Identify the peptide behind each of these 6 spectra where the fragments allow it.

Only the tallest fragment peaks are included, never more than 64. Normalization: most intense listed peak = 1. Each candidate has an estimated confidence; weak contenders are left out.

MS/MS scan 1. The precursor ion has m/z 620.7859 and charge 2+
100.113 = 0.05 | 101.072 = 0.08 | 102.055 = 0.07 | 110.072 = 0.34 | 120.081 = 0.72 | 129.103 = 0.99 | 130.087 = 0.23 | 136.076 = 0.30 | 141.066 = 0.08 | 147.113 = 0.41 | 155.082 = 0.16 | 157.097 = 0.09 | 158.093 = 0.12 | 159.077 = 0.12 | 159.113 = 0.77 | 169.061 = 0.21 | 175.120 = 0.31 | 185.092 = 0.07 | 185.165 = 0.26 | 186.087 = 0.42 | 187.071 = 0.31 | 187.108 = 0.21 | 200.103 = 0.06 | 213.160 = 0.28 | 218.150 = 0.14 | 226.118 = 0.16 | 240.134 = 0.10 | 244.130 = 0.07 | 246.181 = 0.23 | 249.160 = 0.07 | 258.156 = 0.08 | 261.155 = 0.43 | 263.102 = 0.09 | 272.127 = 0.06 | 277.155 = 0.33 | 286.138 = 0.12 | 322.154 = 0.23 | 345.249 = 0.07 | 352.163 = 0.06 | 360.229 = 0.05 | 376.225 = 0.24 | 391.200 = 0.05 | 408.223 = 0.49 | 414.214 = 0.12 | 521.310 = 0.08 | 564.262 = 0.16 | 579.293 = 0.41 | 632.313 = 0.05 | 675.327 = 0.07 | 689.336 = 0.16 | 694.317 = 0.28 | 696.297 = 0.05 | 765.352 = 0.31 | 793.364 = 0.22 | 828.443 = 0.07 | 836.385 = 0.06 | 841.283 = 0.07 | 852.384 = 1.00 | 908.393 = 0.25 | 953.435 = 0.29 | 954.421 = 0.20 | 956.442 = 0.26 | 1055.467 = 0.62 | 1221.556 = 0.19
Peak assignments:
m/z 579.293: y5+
m/z 694.317: y6+ +D
m/z 765.352: y7+ +A
m/z 852.384: y8+ +S
m/z 953.435: y9+ +T
m/z 186.087: b2+ +AN
m/z 263.102: y2-H2O+
m/z 169.061: b2-NH3+
m/z 158.093: a2+
m/z 120.081: immonium F
Interpretation: ANTTSADAARFD as its M+1 isotope
Reliability: confident
Elemental formula: C50H78N16O21
Calculated mass: 1238.5527 Da

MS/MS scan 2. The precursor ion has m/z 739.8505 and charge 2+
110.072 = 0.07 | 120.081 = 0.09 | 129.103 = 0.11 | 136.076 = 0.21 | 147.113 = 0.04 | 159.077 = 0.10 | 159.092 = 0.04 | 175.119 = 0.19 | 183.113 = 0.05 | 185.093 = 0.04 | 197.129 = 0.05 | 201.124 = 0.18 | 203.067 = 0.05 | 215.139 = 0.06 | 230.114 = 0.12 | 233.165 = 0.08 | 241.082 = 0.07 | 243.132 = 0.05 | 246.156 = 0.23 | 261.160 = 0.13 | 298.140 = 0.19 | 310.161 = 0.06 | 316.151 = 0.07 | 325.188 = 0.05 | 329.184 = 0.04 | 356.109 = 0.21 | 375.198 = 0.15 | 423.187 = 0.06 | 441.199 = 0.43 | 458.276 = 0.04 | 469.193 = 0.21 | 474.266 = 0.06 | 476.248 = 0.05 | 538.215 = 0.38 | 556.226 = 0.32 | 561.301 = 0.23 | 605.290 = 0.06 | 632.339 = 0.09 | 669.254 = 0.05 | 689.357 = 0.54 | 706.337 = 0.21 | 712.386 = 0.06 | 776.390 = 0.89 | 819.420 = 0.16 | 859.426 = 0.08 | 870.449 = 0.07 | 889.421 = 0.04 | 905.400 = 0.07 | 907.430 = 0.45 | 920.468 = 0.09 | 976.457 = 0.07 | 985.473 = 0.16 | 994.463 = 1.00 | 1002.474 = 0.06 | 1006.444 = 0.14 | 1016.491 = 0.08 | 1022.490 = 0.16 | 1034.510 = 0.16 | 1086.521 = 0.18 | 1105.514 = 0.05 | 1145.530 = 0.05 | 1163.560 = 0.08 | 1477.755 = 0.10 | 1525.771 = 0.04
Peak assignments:
m/z 175.119: y1+ +R
m/z 246.156: y2+ +A
m/z 375.198: y3+ +E
m/z 476.248: y4+ +T
m/z 605.290: y5+ +E
m/z 706.337: y6+ +T
m/z 819.420: y7+ +L
m/z 920.468: y8+ +T
m/z 1034.510: y9+ +N
m/z 1163.560: y10+ +E
m/z 203.067: b2+ +DS
m/z 316.151: b3+ +L
m/z 1016.491: y9-H2O+
m/z 298.140: b3-H2O+
Interpretation: DSLENTLTETEAR
Reliability: probable
Elemental formula: C59H99N17O27
Calculated mass: 1477.6896 Da

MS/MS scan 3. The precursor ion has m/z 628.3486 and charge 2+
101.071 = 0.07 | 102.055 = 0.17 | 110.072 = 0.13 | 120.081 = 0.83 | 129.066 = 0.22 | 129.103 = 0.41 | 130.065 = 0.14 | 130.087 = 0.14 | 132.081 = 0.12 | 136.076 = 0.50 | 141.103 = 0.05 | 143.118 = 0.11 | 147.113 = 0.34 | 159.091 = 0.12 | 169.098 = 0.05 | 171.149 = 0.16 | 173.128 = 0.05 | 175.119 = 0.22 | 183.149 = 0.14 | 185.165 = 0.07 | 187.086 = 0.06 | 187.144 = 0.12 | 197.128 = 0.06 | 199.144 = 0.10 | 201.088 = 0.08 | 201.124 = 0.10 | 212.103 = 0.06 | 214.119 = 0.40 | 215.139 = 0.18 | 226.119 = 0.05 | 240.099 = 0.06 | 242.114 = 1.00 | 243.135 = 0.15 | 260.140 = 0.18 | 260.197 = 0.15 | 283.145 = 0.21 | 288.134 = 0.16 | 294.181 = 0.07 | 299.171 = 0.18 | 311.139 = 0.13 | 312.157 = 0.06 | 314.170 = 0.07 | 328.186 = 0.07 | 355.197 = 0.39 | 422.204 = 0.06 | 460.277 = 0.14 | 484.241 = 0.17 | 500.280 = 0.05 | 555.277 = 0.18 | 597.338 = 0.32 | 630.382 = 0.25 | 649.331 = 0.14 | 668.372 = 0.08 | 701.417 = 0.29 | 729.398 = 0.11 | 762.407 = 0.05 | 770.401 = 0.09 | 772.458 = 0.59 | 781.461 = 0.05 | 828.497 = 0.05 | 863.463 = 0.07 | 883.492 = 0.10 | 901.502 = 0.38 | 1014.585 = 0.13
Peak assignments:
m/z 147.113: y1+ +K
m/z 260.197: y2+ +I
m/z 460.277: y4+ +AE
m/z 630.382: y6+ +GI
m/z 701.417: y7+ +A
m/z 772.458: y8+ +A
m/z 901.502: y9+ +E
m/z 1014.585: y10+ +L
m/z 242.114: b3+ +[Formyl]-GGV
m/z 355.197: b4+ +L
m/z 484.241: b5+ +E
m/z 555.277: b6+ +A
m/z 129.103: y1-H2O+
m/z 130.087: y1-NH3+
m/z 883.492: y9-H2O+
m/z 214.119: a3+
m/z 101.071: AG-CO internal
m/z 129.066: AG internal
m/z 201.088: EA internal
m/z 215.139: LE-CO internal
m/z 243.135: LE internal
m/z 314.170: LEA internal
m/z 102.055: immonium E
Interpretation: [Formyl]-GGVLEAAGIAEIK
Reliability: probable
Elemental formula: C55H94N14O19
Calculated mass: 1254.6820 Da

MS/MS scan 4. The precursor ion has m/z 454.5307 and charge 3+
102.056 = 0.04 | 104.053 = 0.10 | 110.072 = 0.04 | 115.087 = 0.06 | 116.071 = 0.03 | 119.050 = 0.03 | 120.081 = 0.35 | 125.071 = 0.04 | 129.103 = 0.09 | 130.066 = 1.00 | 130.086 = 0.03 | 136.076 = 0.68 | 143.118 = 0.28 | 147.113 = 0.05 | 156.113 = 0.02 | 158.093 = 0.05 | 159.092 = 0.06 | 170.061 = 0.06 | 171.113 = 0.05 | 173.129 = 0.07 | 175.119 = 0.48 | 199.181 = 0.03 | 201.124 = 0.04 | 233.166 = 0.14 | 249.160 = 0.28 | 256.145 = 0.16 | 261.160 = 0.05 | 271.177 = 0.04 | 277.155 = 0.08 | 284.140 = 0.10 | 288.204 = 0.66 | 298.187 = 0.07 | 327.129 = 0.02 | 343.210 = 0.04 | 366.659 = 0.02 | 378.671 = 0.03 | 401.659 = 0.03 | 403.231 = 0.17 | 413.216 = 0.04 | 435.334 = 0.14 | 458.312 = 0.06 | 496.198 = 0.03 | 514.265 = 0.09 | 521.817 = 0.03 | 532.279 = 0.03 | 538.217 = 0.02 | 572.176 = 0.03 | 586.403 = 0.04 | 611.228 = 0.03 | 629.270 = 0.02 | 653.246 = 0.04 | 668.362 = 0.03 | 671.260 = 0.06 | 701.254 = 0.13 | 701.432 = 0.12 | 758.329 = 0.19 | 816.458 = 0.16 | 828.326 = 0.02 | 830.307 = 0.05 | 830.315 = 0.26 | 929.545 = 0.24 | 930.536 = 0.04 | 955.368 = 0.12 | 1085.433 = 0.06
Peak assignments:
m/z 175.119: y1+ +R
m/z 288.204: y2+ +I
m/z 403.231: y3+ +D
m/z 532.279: y4+ +E
m/z 671.260: y5+ +D[Cation:Al]
m/z 1085.433: y8+ +PWM
m/z 277.155: b2+ +YL
m/z 830.315: b6+
m/z 158.093: y1-NH3+
m/z 271.177: y2-NH3+
m/z 514.265: y4-H2O+
m/z 653.246: y5-H2O+
m/z 327.129: y5-H2O++
m/z 249.160: a2+
m/z 256.145: PW-CO internal
m/z 284.140: PW internal
m/z 102.056: immonium E
m/z 104.053: immonium M
m/z 136.076: immonium Y
m/z 159.092: immonium W
Interpretation: YLPWMDEDIR with an aluminium ion in place of three protons (+23.958 Da); the site is not settled
Reliability: probable

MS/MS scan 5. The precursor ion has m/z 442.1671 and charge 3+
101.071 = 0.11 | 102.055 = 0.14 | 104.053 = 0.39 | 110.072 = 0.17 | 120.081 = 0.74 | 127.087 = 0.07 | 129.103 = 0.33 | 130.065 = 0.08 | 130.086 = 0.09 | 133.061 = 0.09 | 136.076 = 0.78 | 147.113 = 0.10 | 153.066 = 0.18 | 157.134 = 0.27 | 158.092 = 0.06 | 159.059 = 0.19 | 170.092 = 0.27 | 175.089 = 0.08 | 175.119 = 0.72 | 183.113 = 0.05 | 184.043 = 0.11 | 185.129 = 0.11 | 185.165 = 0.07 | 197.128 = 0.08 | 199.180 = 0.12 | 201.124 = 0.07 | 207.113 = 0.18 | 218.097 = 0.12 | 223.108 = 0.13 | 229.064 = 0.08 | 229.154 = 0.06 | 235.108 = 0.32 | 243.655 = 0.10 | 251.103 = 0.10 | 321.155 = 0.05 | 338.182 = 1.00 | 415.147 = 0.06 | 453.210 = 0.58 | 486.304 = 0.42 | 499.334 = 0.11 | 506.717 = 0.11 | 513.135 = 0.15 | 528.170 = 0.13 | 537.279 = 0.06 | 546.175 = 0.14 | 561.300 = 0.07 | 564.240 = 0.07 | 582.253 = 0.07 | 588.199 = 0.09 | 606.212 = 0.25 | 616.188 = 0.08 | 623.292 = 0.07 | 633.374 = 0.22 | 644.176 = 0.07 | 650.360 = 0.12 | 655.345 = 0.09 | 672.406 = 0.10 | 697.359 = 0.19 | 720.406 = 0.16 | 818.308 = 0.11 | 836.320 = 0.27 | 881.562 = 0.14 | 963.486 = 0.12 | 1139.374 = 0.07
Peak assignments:
m/z 175.119: y1+ +R
m/z 338.182: y2+ +Y
m/z 453.210: y3+ +D
m/z 606.212: y4+ +E[Cation:Al]
m/z 836.320: y6+ +MV
m/z 158.092: y1-NH3+
m/z 321.155: y2-NH3+
m/z 588.199: y4-H2O+
m/z 818.308: y6-H2O+
m/z 229.064: b2-NH3+
m/z 218.097: a2+
m/z 101.071: immonium Q
m/z 104.053: immonium M
m/z 136.076: immonium Y
Interpretation: NMQDMVEDYR + an aluminium ion in place of three protons (+23.958 Da) (site open)
Reliability: probable

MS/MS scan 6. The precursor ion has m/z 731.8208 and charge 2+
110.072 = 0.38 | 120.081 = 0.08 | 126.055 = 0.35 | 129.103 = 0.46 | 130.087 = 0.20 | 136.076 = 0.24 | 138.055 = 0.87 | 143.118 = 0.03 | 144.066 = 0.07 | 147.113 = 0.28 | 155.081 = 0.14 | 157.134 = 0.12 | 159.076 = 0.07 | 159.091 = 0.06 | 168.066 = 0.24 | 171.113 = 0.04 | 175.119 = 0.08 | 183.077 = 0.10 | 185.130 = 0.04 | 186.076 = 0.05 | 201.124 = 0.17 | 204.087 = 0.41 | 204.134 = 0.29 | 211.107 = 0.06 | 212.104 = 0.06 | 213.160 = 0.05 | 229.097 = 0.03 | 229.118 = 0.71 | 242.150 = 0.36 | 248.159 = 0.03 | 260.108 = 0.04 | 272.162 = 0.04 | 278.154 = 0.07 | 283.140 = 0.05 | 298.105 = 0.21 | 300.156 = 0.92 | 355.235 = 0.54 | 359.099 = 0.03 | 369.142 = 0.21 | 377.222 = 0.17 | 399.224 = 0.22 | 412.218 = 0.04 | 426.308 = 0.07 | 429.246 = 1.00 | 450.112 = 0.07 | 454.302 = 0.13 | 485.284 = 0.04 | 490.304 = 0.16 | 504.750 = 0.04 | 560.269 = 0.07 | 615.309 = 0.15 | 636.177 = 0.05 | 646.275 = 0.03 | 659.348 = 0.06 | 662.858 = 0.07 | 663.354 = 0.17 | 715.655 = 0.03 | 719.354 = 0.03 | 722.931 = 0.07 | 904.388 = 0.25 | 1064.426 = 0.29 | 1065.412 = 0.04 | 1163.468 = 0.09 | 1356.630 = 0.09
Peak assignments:
m/z 147.113: y1+ +K
m/z 429.246: y4+ +PNA
m/z 615.309: y6+ +GE
m/z 904.388: y8+ +C[Carbamidomethyl]E
m/z 229.118: b2+ +[Formyl]-TV
m/z 300.156: b3+ +A
m/z 399.224: b4+ +V
m/z 129.103: y1-H2O+
m/z 130.087: y1-NH3+
m/z 412.218: y4-NH3+
m/z 211.107: b2-H2O+
m/z 201.124: a2+
m/z 272.162: a3+
m/z 283.140: PNA internal
m/z 450.112: C[Carbamidomethyl]C[Carbamidomethyl]E internal
Interpretation: [Formyl]-TVAVC[Carbamidomethyl]C[Carbamidomethyl]EGEPNAK
Reliability: likely
Close rivals: T[Formyl]VAVC[Carbamidomethyl]C[Carbamidomethyl]EGEPNAK - unlikely
These differ only in where the modification sits.

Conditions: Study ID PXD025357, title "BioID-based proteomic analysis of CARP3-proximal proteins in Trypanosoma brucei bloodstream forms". Origin (species): Trypanosoma brucei. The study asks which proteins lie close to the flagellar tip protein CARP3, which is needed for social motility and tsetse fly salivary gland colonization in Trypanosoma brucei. Protease for the digest: trypsin. Mass spectrometer used: Q Exactive. The software merged each recognised isotope cluster into one peak at charge 1.